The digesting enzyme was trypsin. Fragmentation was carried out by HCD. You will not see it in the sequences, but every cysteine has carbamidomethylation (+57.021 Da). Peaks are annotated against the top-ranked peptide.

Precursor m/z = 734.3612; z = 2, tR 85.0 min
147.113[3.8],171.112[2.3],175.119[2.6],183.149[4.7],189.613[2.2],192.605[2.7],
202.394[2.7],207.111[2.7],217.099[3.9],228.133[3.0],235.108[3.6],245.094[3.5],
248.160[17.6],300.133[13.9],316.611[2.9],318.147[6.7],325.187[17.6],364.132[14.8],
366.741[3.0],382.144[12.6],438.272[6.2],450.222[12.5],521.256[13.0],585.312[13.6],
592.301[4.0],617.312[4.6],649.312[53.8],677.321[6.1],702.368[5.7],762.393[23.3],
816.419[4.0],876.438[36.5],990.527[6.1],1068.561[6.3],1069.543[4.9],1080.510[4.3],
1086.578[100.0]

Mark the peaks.
147.113 → y1 +K
248.160 → y2 +T
450.222 → y4 +SD
521.256 → y5 +A
592.301 → y6 +A
649.312 → y7 +G
762.393 → y8 +I
1086.578 → y11 +PLN
617.312 → y12++ +M(+15.99)
235.108 → b2 +FS
382.144 → b3 +M(+15.99)
876.438 → b8
1068.561 → y11-H2O
1069.543 → y11-NH3
585.312 → y12-CH4SO++
217.099 → b2-H2O
318.147 → b3-CH4SO
364.132 → b3-H2O
207.111 → a2
171.112 → int. IG
228.133 → int. LN
245.094 → int. M(+15.99)P
325.187 → int. PLN
438.272 → int. PLNI

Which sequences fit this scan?
FSM(+15.99)PLNIGAASDTK
Confidence: firm

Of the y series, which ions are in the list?
y1, y2, y4, y5, y6, y7, y8, y11 and y12.